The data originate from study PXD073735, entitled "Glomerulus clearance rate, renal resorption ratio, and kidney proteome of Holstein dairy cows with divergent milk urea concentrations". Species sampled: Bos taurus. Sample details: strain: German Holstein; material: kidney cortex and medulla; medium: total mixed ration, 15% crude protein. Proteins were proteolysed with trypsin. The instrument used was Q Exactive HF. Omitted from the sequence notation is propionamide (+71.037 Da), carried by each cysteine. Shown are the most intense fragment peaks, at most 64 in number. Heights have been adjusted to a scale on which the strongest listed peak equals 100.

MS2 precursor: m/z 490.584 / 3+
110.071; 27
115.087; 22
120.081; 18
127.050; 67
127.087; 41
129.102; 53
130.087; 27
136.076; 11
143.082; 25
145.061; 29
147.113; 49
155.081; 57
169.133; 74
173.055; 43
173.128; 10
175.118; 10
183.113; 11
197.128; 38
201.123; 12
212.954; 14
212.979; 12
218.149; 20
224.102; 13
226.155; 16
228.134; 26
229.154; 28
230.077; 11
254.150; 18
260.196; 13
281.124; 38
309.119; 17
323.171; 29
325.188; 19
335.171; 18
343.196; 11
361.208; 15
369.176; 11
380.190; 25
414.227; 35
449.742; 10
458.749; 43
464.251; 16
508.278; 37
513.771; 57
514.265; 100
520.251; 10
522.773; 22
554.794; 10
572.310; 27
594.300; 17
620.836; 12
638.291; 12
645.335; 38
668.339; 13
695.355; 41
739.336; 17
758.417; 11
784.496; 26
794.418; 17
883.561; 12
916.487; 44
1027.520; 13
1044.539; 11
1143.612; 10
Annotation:
147.113,y1 +K
218.149,y2 +A
361.208,y3 +E(me)
508.278,y4 +F
645.335,y5 +H
323.171,y5^2
758.417,y6 +I
916.487,y8 +GT
458.749,y8^2
1044.539,y9 +Q
522.773,y9^2
1143.612,y10 +V
572.310,y10^2
620.836,y11^2 +P
414.227,y11^3
173.055,b2 +GD
230.077,b3 +G
129.102,y1-18
130.087,y1-17
201.123,y2-17
343.196,y3-18
449.742,y8-18^2
1027.520,y9-17
513.771,y9-18^2
514.265,y9-17^2
309.119,b4-18
145.061,a2
127.087,internal GP-28
155.081,internal GP
169.133,internal PV-28
197.128,internal PV
228.134,internal VQ
254.150,internal GPV
325.188,internal PVQ
369.176,internal DGPV
110.071,Imm-H
120.081,Imm-F
Suggested sequence: GDGPVQGTIHFE(me)AK (strong)
Mods: methylation on E12
Explained intensity: 68%
Measured neutral mass: 1468.730 Da
Order taken from the database: G1-D2, G7-T8